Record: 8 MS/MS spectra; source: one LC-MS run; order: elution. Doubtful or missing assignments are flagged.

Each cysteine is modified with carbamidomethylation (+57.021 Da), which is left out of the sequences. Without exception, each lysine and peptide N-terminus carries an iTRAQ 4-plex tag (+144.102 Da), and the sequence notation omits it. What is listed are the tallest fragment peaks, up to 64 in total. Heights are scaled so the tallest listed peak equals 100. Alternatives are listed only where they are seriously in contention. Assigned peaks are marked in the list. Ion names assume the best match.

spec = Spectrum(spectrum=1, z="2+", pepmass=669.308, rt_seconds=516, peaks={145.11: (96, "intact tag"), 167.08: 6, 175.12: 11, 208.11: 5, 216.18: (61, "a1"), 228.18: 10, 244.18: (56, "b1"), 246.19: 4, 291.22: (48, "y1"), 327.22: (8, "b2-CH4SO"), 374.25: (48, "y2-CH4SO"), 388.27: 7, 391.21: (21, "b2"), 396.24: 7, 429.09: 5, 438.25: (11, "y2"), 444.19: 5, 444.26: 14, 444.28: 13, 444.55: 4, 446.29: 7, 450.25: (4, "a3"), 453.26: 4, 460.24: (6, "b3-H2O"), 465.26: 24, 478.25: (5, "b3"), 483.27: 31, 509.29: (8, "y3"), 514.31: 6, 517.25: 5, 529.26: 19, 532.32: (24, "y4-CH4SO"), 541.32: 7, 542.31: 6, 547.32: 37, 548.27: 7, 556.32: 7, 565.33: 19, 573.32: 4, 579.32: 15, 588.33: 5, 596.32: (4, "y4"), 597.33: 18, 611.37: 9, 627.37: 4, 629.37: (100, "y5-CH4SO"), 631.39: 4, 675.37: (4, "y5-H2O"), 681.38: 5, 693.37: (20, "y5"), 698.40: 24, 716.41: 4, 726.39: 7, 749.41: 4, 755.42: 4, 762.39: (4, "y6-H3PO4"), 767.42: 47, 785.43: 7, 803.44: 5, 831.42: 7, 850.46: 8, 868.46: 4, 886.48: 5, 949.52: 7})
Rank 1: VM(ox)SS(ph)PSAM(ox)K
Confidence in the match: 98%
Also possible: nothing close
Cleavages seen: 8 of 8; Stretches of unproven order: none

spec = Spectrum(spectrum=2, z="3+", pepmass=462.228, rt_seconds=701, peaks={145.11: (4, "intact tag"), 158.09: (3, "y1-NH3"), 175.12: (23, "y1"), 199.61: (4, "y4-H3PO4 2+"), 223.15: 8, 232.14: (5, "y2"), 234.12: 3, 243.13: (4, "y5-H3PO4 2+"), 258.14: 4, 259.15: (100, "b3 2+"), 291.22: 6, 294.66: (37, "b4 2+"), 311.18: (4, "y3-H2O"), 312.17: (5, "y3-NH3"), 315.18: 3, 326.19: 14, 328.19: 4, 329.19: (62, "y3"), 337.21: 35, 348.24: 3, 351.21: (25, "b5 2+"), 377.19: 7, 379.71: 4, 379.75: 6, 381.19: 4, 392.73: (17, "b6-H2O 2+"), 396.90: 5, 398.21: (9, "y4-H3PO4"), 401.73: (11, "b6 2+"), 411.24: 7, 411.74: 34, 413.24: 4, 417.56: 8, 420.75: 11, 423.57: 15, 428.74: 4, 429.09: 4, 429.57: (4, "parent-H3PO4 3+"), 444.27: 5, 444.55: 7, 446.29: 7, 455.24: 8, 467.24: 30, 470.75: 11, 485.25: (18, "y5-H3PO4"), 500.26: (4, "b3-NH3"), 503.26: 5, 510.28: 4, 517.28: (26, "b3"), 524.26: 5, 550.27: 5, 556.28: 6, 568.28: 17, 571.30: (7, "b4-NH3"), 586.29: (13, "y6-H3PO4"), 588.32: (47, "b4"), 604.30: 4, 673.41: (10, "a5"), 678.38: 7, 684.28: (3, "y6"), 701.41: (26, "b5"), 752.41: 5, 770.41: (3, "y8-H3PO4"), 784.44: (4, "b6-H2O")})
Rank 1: RTDALTSS(ph)PGR
Confidence in the match: 95%
Also possible: nothing close
Cleavages seen: 7 of 10; Stretches of unproven order: R1-D3, S7-S8

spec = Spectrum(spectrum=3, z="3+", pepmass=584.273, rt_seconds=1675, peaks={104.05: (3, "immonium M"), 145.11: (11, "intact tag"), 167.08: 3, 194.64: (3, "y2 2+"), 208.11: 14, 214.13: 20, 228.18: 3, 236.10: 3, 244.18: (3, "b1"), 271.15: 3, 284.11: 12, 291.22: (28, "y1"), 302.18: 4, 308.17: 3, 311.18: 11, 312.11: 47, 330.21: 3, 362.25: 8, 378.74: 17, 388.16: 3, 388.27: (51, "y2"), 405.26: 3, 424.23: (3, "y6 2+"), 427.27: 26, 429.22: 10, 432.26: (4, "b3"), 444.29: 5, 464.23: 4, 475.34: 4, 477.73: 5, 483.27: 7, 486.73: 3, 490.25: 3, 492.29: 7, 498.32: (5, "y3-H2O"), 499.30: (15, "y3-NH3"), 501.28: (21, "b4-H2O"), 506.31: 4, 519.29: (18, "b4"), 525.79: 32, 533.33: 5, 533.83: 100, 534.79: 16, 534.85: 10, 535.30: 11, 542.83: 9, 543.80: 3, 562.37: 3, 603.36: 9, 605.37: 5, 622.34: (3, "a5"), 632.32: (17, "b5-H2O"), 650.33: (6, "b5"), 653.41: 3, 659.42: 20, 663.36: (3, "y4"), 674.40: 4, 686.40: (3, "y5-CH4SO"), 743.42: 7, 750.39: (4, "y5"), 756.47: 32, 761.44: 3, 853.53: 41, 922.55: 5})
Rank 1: VTSSMSS(ph)PSM(ox)QPK
Confidence in the match: 85%
Also possible: VTSSMS(ph)SPSM(ox)QPK (confidence 15%)
The fragments leave the site open.
Cleavages seen: 9 of 12; Stretches of unproven order: T2-S3, S6-S7, M10-Q11

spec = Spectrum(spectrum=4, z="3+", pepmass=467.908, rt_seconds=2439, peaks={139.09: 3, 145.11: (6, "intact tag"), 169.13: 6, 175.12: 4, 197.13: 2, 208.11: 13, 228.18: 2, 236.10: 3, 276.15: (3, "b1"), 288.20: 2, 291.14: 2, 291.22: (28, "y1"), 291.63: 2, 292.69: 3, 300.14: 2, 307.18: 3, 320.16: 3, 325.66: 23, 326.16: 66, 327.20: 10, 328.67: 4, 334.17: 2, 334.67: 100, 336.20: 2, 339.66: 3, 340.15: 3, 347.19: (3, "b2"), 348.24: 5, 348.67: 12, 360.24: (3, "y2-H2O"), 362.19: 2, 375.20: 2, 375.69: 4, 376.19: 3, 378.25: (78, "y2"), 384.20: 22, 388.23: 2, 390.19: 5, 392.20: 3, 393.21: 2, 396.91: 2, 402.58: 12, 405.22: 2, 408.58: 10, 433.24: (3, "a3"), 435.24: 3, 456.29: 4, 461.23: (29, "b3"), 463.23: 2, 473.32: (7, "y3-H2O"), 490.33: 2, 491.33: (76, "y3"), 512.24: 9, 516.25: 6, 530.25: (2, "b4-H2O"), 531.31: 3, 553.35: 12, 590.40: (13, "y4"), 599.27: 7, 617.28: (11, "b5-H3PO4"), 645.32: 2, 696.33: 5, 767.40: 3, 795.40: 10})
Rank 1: MANSS(ph)PVLSK
Confidence in the match: 80%
Also possible: MANS(ph)SPVLSK (confidence 20%)
The fragments leave the site open.

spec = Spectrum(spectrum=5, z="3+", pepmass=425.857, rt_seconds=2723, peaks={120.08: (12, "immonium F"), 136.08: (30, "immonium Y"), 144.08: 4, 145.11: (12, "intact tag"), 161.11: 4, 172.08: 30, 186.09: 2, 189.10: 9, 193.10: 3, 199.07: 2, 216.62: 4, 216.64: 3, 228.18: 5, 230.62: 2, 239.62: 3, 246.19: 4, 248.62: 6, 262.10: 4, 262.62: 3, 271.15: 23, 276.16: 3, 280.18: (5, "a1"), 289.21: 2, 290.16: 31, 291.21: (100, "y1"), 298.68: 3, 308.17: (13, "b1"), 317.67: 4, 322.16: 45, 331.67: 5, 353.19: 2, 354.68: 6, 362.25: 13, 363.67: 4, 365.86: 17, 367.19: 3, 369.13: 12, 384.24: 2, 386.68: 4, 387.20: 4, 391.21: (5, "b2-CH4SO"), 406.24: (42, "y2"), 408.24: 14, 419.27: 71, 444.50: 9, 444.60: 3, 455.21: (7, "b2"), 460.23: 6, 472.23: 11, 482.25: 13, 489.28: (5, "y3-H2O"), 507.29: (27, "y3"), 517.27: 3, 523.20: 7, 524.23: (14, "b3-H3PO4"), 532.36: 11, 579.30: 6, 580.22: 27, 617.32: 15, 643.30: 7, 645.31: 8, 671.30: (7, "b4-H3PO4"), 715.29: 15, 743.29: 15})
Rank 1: YM(ox)S(ph)FTDK
Confidence in the match: 99%
Also possible: nothing close
Cleavages seen: 5 of 6; Stretches of unproven order: S3-F4

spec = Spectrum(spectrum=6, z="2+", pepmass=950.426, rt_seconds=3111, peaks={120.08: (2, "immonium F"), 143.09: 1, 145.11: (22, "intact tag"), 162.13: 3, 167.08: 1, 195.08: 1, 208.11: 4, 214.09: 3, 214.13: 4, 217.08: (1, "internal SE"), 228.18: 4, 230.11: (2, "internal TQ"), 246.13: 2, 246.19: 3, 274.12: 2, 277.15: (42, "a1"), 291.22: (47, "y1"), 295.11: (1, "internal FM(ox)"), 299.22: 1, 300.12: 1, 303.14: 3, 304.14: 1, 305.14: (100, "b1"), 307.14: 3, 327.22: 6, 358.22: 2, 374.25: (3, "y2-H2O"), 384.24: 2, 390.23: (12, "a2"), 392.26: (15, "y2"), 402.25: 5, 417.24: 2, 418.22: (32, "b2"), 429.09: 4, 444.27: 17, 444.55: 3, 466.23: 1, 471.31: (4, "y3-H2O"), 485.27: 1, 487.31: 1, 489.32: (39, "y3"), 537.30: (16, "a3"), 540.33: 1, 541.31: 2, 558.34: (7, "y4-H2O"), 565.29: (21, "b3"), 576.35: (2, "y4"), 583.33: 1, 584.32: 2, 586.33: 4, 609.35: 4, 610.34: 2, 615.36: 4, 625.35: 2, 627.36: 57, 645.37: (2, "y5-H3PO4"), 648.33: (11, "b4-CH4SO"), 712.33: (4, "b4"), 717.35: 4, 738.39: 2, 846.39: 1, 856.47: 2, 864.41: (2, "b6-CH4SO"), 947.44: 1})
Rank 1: CIFM(ox)SETQS(ph)SPTK
Confidence in the match: 30%
Also possible: CIFM(ox)SET(ph)QSSPTK (confidence 25%); CIFM(ox)SETQSS(ph)PTK (confidence 20%); CIFM(ox)S(ph)ETQSSPTK (confidence 20%)
The fragments leave the site open.

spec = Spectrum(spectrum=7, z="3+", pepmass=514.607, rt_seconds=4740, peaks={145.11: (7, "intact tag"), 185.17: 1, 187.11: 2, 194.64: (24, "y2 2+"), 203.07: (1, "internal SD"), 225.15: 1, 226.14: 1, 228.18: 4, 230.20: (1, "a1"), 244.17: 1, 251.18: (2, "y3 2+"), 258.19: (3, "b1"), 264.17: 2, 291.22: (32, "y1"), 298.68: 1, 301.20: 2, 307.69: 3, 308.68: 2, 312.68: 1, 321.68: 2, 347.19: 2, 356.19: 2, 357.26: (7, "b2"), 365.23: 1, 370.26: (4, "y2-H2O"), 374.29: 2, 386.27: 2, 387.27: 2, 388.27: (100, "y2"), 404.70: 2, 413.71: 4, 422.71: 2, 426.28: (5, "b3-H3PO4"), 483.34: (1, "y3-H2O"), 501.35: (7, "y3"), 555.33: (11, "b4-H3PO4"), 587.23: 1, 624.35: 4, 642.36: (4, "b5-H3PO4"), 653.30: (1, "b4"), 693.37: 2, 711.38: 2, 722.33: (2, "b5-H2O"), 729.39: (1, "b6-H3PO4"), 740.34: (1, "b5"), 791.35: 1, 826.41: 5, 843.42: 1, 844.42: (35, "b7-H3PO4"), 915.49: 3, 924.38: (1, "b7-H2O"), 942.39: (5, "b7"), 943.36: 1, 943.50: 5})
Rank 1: LVS(ph)ESSDVLPK
Confidence in the match: 99%
Also possible: nothing close
Cleavages seen: 8 of 10; Stretches of unproven order: S3-E4, S6-D7

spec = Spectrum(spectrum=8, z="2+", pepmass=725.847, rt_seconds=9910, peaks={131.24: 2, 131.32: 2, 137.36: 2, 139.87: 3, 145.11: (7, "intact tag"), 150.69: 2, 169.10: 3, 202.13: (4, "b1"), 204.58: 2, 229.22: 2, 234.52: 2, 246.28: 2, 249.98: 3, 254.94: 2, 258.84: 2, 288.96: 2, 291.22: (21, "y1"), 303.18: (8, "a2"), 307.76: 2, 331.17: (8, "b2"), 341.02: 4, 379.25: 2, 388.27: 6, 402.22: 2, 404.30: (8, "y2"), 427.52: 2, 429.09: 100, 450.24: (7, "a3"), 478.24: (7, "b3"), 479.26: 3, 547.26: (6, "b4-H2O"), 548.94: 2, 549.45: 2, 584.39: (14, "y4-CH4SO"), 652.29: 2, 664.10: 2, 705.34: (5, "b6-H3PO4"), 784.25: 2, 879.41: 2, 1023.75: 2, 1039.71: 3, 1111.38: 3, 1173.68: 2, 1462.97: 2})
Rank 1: GEFSAS(ph)PM(ox)LK
Confidence in the match: 60%
Also possible: GEFS(ph)ASPM(ox)LK (confidence 35%)
The fragments leave the site open.

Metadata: The specimen is from Homo sapiens. IMAC phosphopeptide enrichment, iTRAQ labelling (metastatic 116/117, parent 114/115), SCX fractionation, reversed-phase LC-MS/MS on LTQ Orbitrap Velos with HCD or CID fragmentation. The sample: strain: HCT116; material: cells; extract: IMAC phosphopeptide enrichment; itraq mix: metastatic clone (116, 117) and non-metastatic parent clone (114, 115). The proteins had been digested by trypsin. The instrument in this experiment was LTQ Orbitrap Velos.